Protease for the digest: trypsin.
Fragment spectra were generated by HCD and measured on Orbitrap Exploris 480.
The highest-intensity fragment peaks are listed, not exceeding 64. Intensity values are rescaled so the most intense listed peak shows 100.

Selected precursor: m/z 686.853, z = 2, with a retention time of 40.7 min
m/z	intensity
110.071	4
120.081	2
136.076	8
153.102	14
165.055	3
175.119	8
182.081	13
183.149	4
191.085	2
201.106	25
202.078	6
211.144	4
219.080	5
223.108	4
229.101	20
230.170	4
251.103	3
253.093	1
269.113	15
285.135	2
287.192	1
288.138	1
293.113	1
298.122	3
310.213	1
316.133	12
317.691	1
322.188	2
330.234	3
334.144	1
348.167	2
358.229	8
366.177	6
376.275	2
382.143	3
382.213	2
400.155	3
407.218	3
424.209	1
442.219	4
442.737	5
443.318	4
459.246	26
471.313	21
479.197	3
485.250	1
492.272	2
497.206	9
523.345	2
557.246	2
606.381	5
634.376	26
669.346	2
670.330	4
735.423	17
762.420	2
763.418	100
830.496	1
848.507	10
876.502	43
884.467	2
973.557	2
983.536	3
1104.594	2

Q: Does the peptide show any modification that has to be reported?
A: Yes, the following: a TMT 6/10/11-plex tag on the N-terminus.

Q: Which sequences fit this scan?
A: [+229.1629]-GALYELPMSY [0.99]

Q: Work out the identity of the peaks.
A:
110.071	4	unknown
120.081	2	unknown
136.076	8	imm. Y
153.102	14	unknown
165.055	3	unknown
175.119	8	unknown
182.081	13	y1
183.149	4	internal LP-CO
191.085	2	internal MS-CO
201.106	25	internal PM-CO
202.078	6	unknown
211.144	4	internal LP
219.080	5	internal MS
223.108	4	unknown
229.101	20	internal PM
230.170	4	whole tag
251.103	3	y2-H2O
253.093	1	unknown
269.113	15	y2
285.135	2	unknown
287.192	1	b1
288.138	1	unknown
293.113	1	internal YE
298.122	3	internal PMS-H2O
310.213	1	unknown
316.133	12	internal PMS
317.691	1	unknown
322.188	2	unknown
330.234	3	a2
334.144	1	unknown
348.167	2	unknown
358.229	8	b2
366.177	6	unknown
376.275	2	unknown
382.143	3	y3-H2O
382.213	2	unknown
400.155	3	y3
407.218	3	unknown
424.209	1	unknown
442.219	4	unknown
442.737	5	unknown
443.318	4	a3
459.246	26	unknown
471.313	21	b3
479.197	3	y4-H2O
485.250	1	unknown
492.272	2	unknown
497.206	9	y4
523.345	2	unknown
557.246	2	unknown
606.381	5	a4
634.376	26	b4
669.346	2	unknown
670.330	4	unknown
735.423	17	a5
762.420	2	unknown
763.418	100	b5
830.496	1	unknown
848.507	10	a6
876.502	43	b6
884.467	2	unknown
973.557	2	b7
983.536	3	unknown
1104.594	2	b8

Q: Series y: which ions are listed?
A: y1, y2, y3 and y4.